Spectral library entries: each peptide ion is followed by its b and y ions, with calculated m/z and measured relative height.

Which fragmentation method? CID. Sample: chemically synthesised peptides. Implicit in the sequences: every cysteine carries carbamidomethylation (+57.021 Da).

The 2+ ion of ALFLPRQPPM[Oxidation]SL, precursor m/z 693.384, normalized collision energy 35
219.134 1 y2
332.197 33 b3
366.169 1 y3
445.281 16 b4
462.277 1 b8++
463.222 5 y4
471.247 19 y8++
510.803 1 b9++
527.789 28 y9++
542.334 3 b5
560.275 53 y5
584.321 9 b10++
601.324 30 y10++
627.837 10 b11++
657.866 2 y11++
688.333 1 y6
698.435 4 b6
826.493 56 b7
844.435 3 y7
923.546 7 b8
941.487 100 y8
1020.599 1 b9
1054.571 11 y9
1167.634 1 b10
1201.640 3 y10
1254.666 1 b11
1314.724 1 y11

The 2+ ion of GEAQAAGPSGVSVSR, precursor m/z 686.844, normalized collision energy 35
258.108 9 b3
262.151 5 y2
346.190 1 y7++
361.219 3 y3
386.167 5 b4
423.227 1 y9++
448.251 21 y4
457.204 11 b5
458.746 2 y10++
494.265 1 y11++
528.241 27 b6
547.320 2 y5
558.294 7 y12++
585.263 18 b7
593.812 12 y13++
604.341 7 y6
658.334 1 y14++
691.373 1 y7
769.348 3 b9
788.426 49 y8
826.369 1 b10
845.448 100 y9
916.485 47 y10
925.437 12 b11
987.522 24 y11
1012.469 2 b12
1111.538 5 b13
1115.580 1 y12
1186.617 1 y13
1198.570 2 b14

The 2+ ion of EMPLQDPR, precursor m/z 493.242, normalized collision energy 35
175.119 1 y1
258.132 1 y4++
261.090 4 b2
272.172 41 y2
358.143 1 b3
363.201 52 y6++
387.199 100 y3
515.257 6 y4
599.286 1 b5
628.341 1 y5
714.313 13 b6
725.394 18 y6
811.365 1 b7
856.435 1 y7

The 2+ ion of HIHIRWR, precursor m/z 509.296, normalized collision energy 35
175.119 11 y1
251.150 36 b2
315.695 1 y4++
329.201 1 b5++
361.198 12 y2
384.225 30 y5++
388.209 4 b3
422.240 5 b6++
440.767 28 y6++
501.293 100 b4
517.299 4 y3
630.383 11 y4
657.394 14 b5
767.442 39 y5
843.474 13 b6
880.526 3 y6

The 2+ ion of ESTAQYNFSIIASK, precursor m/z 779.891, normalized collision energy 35
234.145 4 y2
305.182 13 y3
318.130 2 b3
383.229 1 y7++
389.167 3 b4
418.266 18 y4
440.250 3 y8++
517.225 6 b5
531.350 7 y5
585.811 8 y10++
618.382 18 y6
621.330 7 y11++
671.854 26 y12++
680.289 23 b6
715.370 9 y13++
765.451 53 y7
794.332 4 b7
879.493 42 y8
941.400 100 b8
1028.432 3 b9
1042.557 67 y9
1141.516 4 b10
1170.615 28 y10
1241.652 8 y11
1254.600 8 b11
1325.637 4 b12
1342.700 1 y12
1412.669 3 b13
1429.732 1 y13

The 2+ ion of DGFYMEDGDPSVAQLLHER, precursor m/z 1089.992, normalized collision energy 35
304.162 1 y2
320.124 1 b3
441.220 5 y3
483.187 2 b4
554.305 4 y4
575.322 2 y10++
614.228 5 b5
661.347 1 y12++
667.389 5 y5
743.271 5 b6
783.381 1 y14++
795.447 5 y6
848.902 2 y15++
858.297 5 b7
866.484 14 y7
915.319 3 b8
930.433 3 y16++
938.415 1 b17++
965.553 5 y8
1002.936 1 b18++
1030.346 19 b9
1032.478 21 y18++
1052.585 2 y9
1149.637 100 y10
1214.431 1 b11
1264.664 3 y11
1313.499 4 b12
1321.686 18 y12
1384.536 1 b13
1436.713 7 y13
1512.595 1 b14
1565.755 4 y14
1625.679 1 b15
1696.796 1 y15
1738.763 1 b16
1875.822 2 b17

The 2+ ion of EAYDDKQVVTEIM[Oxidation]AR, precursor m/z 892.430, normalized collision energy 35
364.150 4 b3
393.191 5 y3
418.221 2 y7++
475.217 2 b8++
479.177 6 b4
506.276 17 y4
524.751 1 b9++
531.784 4 y9++
575.275 3 b10++
594.204 10 b5
595.832 17 y10++
635.318 12 y5
653.345 28 y11++
696.338 8 b12++
710.859 11 y12++
722.299 13 b6
736.366 56 y6
769.856 9 b13++
792.390 22 y13++
805.374 5 b14++
827.909 22 y14++
835.434 100 y7
850.358 41 b7
934.503 51 y8
949.426 16 b8
1048.495 14 b9
1062.561 42 y9
1149.542 8 b10
1190.656 15 y10
1278.585 9 b11
1305.683 10 y11
1391.669 7 b12
1420.710 4 y12
1538.704 2 b13
1583.773 1 y13
1609.741 4 b14

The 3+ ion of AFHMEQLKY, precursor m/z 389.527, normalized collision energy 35
178.589 1 b3++
182.081 19 y1
212.134 4 y3++
219.113 5 b2
244.110 3 b4++
276.163 9 y4++
308.631 20 b5++
310.176 18 y2
340.684 2 y5++
356.172 17 b3
372.660 29 b6++
406.205 10 y6++
423.260 65 y3
429.202 5 b7++
474.734 48 y7++
487.212 5 b4
548.268 100 y8++
551.319 25 y4
616.255 16 b5
680.361 3 y5
744.313 8 b6
811.402 3 y6
857.397 11 b7
948.461 1 y7

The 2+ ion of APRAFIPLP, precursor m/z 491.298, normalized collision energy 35
169.097 6 b2
229.155 59 y2
272.156 6 b5++
325.198 1 b3
326.207 19 y3
377.224 7 b7++
396.235 7 b4
433.766 12 b8++
439.292 1 y4
455.779 5 y8++
586.360 1 y5
656.388 12 b6
657.397 6 y6
753.441 100 b7
813.498 15 y7
866.525 4 b8

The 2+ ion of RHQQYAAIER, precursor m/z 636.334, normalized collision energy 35
280.164 1 y5++
294.167 5 b2
304.162 6 y2
357.178 10 b5++
392.696 12 b6++
417.246 7 y3
422.226 4 b3
428.215 18 b7++
488.283 4 y4
549.278 12 b9++
550.284 11 b4
558.283 28 y9++
559.320 11 y5
713.348 11 b5
722.383 12 y6
784.385 12 b6
850.442 16 y7
855.422 27 b7
968.506 34 b8
978.500 28 y8
1097.549 100 b9
1115.559 61 y9

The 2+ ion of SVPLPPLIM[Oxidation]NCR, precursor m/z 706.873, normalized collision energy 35
284.160 1 b3
335.150 1 y2
397.245 4 b4
449.193 1 y3
460.228 1 y7++
494.297 1 b5
508.754 43 y8++
565.296 1 y9++
591.350 1 b6
596.228 1 y4
613.823 100 y10++
663.357 1 y11++
817.518 1 b8
822.396 1 y6
919.449 2 y7
964.554 1 b9
1016.502 21 y8
1078.597 1 b10
1129.586 1 y9
1226.638 1 y10
1238.627 1 b11

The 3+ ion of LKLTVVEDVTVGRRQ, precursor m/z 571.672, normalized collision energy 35
178.139 1 b3++
230.143 1 y3++
242.186 5 b2
278.197 1 b5++
303.178 1 y2
308.188 1 y5++
355.270 2 b3
392.252 1 b7++
408.246 7 y7++
449.766 1 b8++
456.318 1 b4
459.279 1 y3
465.759 1 y8++
499.300 1 b9++
516.300 1 y4
530.281 1 y9++
555.386 2 b5
579.815 2 y10++
599.358 1 b11++
615.369 1 y5
629.349 8 y11++
654.455 1 b6
679.873 17 y12++
716.416 1 y6
736.415 100 y13++
783.497 3 b7
783.970 3 b14++
800.462 3 y14++
815.485 1 y7
898.524 1 b8
930.512 1 y8
997.593 1 b9
1059.554 1 y9
1098.641 1 b10
1158.623 1 y10